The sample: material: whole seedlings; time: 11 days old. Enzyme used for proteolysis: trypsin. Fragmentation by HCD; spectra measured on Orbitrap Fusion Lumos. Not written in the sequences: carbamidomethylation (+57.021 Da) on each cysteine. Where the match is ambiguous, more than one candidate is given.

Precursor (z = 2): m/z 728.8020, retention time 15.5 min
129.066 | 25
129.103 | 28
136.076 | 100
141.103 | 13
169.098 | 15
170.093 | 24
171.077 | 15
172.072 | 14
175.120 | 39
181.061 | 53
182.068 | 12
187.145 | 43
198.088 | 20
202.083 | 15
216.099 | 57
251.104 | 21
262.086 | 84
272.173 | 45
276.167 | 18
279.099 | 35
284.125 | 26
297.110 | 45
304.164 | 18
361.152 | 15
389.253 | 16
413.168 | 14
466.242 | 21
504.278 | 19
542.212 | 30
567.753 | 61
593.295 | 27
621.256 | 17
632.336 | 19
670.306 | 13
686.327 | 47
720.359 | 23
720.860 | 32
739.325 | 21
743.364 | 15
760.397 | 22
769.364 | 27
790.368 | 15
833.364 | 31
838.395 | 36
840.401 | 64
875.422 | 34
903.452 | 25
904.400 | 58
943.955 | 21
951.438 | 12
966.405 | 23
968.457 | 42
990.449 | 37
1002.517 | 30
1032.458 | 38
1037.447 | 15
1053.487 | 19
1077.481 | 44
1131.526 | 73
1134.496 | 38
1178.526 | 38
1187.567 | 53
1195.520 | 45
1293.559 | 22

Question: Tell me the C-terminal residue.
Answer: R, arginine.

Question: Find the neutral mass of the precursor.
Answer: With 1.00728 as the proton mass, (m/z − 1.00728) × 2 = 1455.589 Da.

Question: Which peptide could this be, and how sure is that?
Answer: NM(ox)YQAM(ox)GYYQR
P(correct): 99%

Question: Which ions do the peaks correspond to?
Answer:
* 136.076 = Imm-Y
* 175.120 = y1
* 198.088 = b2-CH4SO
* 262.086 = b2
* 361.152 = b3-CH4SO
* 466.242 = y3
* 686.327 = y5
* 769.364 = y6-CH4SO
* 833.364 = y6
* 840.401 = y7-CH4SO
* 904.400 = y7
* 968.457 = y8-CH4SO
* 1032.458 = y8
* 1131.526 = y9-CH4SO
* 1195.520 = y9

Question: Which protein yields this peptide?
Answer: Tryptophan--tRNA ligase, chloroplastic/mitochondrial (OVA4, Q8RXE9), residues 395 to 405 (not unique: other genes encoding it, 4).